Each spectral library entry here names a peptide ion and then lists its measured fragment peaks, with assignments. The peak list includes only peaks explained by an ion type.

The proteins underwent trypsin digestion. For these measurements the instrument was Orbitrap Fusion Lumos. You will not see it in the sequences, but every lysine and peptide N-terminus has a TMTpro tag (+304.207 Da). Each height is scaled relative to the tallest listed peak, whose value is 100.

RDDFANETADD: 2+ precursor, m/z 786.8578
145.097 [6] (int TA-CO)
173.092 [7] (int TA)
187.071 [10] (int AD)
244.092 [8] (int NE)
249.071 [17] (y2+)
288.118 [6] (int TAD)
455.240 [15] (b5++)
503.749 [7] (b6-NH3++)
512.262 [41] (b6++)
568.271 [9] (b7-NH3++)
576.339 [14] (b2+)
576.784 [100] (b7++)
618.302 [49] (b8-H2O++)
627.307 [75] (b8++)
653.821 [19] (b9-H2O++)
662.827 [23] (b9++)
674.341 [25] (b3-NH3+)
691.368 [38] (b3+)
720.339 [97] (b10++)
777.849 [21] (p-H2O++)
821.410 [19] (b4-NH3+)
838.435 [6] (b4+)
881.479 [14] (a5+)
892.449 [20] (b5-NH3+)
909.474 [10] (b5+)
1006.491 [13] (b6-NH3+)
1023.514 [23] (b6+)
1124.566 [20] (a7+)
1152.560 [19] (b7+)
1235.602 [7] (b8-H2O+)
Certainty: 99%

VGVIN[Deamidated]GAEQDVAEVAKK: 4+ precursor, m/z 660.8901
305.214 [17] (whole tag)
373.134 [16] (int EQD)
442.313 [18] (y2++)
451.319 [79] (y1+)
461.304 [18] (b2+)
477.832 [58] (y3++)
527.366 [57] (y4++)
560.371 [100] (b3+)
591.888 [50] (y5++)
627.405 [99] (y6++)
673.454 [81] (b4+)
676.940 [27] (y7++)
734.454 [19] (y8++)
845.500 [28] (b6+)
916.542 [32] (b7+)
1045.587 [24] (b8+)
Certainty: 95%

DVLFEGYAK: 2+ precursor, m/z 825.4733
305.214 [22] (whole tag)
420.241 [100] (b1+)
451.320 [71] (y1+)
491.314 [13] (a2+)
519.309 [68] (b2+)
522.356 [48] (y2+)
604.398 [10] (a3+)
632.394 [77] (b3+)
685.422 [16] (y3+)
742.444 [44] (y4+)
751.466 [15] (a4+)
779.462 [49] (b4+)
816.465 [10] (p-H2O++)
871.485 [34] (y5+)
880.507 [8] (a5+)
908.502 [45] (b5+)
965.524 [32] (b6+)
1018.552 [44] (y6+)
1100.593 [22] (a7+)
1128.589 [38] (b7+)
1131.637 [23] (y7+)
1199.627 [23] (b8+)
1230.704 [19] (y8+)
Certainty: 99%

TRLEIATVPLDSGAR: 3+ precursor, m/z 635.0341
246.157 [5] (y2+)
281.686 [5] (b2++)
305.214 [16] (whole tag)
358.190 [14] (y7++)
390.209 [100] (y4+)
402.748 [18] (b4++)
459.292 [7] (b5++)
494.809 [9] (b6++)
505.236 [14] (y5+)
536.330 [17] (b7-H2O++)
545.333 [27] (b7++)
594.866 [34] (b8++)
715.372 [71] (y7+)
757.446 [22] (b11++)
787.457 [17] (b4-NH3+)
915.491 [10] (y9+)
971.580 [4] (b6-NH3+)
986.525 [14] (y10+)
1071.655 [7] (b7-H2O+)
1089.654 [10] (b7+)
1099.607 [8] (y11+)
1100.614 [10] (y11+ isotope)
1160.733 [15] (a8+)
1188.729 [9] (b8+)
1228.649 [5] (y12+)
Certainty: 99%

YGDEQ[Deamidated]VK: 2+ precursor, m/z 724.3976
305.214 [55] (whole tag)
440.280 [24] (a1+)
451.319 [100] (y1+)
468.277 [46] (b1+)
525.296 [17] (b2+)
550.387 [41] (y2+)
640.325 [84] (b3+)
679.425 [28] (y3+)
715.393 [15] (p-H2O++)
769.370 [41] (b4+)
808.472 [58] (y4+)
870.417 [14] (a5+)
898.408 [94] (b5+)
969.483 [18] (a6+)
980.518 [46] (y6+)
997.481 [66] (b6+)
Certainty: 99%